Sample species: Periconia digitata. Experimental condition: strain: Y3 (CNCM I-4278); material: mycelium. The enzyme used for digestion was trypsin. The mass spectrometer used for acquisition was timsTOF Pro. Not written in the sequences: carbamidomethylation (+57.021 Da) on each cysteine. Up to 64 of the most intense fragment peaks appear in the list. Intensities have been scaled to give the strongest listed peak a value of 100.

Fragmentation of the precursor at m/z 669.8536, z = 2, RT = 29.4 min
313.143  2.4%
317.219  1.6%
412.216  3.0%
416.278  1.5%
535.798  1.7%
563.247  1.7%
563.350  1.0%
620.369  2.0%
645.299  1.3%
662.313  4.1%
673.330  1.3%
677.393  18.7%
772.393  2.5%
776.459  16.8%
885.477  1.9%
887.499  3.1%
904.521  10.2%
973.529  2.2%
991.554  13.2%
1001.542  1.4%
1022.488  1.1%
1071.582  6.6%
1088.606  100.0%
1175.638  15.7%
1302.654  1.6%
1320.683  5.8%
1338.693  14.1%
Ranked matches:
- YSPSQVGGFVLGK [0.99]
Modifications: none | Molecular formula: C62H95N15O18 | Intensity explained: 92% | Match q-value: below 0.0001 | From protein: Iron-sulfur cluster biogenesis chaperone, mitochondrial (PDIGIT_LOCUS10318, A0A9W4UK86) | Order not fixed by the main ion series: F9-V10, L11-K13
Peak identities: 317.219 [y3]; 412.216 [PSQV internal]; 535.798 [y11-H2O++]; 563.247 [b5]; 563.350 [y5]; 620.369 [y6]; 662.313 [b6]; 677.393 [y7]; 776.459 [y8]; 887.499 [y9-NH3]; 904.521 [y9]; 973.529 [y10-H2O]; 991.554 [y10]; 1022.488 [b10]; 1071.582 [y11-NH3]; 1088.606 [y11]; 1175.638 [y12]; 1338.693 [parent]